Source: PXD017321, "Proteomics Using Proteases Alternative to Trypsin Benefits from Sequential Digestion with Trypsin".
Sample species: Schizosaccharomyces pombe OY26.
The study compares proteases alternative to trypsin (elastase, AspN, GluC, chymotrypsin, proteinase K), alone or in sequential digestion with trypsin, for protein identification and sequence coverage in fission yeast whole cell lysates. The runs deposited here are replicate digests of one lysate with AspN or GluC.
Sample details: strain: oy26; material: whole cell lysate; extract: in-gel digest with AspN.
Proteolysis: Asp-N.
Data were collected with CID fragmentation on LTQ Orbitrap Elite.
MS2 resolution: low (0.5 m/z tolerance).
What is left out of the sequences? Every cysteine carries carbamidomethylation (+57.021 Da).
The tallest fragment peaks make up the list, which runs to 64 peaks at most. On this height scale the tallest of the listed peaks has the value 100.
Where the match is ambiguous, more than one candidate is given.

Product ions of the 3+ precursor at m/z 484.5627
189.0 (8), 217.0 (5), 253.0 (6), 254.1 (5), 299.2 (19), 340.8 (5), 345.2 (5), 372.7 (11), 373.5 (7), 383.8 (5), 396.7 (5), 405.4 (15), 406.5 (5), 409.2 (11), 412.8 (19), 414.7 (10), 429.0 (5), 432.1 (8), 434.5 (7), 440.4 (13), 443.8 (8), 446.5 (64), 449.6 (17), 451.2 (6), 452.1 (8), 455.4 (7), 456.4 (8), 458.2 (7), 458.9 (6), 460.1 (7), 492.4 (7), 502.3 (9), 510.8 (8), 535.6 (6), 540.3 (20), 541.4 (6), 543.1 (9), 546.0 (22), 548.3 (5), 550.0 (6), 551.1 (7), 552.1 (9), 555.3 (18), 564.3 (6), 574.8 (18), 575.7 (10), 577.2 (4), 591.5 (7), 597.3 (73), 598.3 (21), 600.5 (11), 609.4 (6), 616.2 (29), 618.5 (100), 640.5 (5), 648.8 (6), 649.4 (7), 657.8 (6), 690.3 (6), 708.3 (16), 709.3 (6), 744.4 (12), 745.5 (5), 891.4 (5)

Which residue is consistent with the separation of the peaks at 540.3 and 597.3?
A difference of 57.0 is observed; it matches glycine (G), residue mass 57.0.

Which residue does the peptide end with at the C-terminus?
That is histidine (H).

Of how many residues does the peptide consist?
The peptide has 12 residues.

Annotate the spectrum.
a2	189.0
b2	217.0
y5²⁺	299.2
y6²⁺	372.7
y3	409.2
y10³⁺	412.8
b4	432.1
y7²⁺ or y11³⁺	446.5
y8²⁺	510.8
y4	540.3
y4 isotope	541.4
y9²⁺	574.8
y5	597.3
y5 isotope	598.3
b10²⁺	600.5
y10²⁺	618.5
b11²⁺	648.8
b6-H2O	690.3
b6	708.3
b6 isotope	709.3
y6	744.4
y6 isotope	745.5
y7	891.4

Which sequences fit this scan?
DTSKEFFGMRPH
Certainty: firm, 99%
Other candidates: nothing close

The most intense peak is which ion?
At m/z 618.5: y10²⁺, corresponding to the last 10 residues (SKEFFGMRPH), charge 2+.

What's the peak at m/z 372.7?
For m/z 372.7, the assignment is y6²⁺: the last 6 residues (FGMRPH), charge 2+.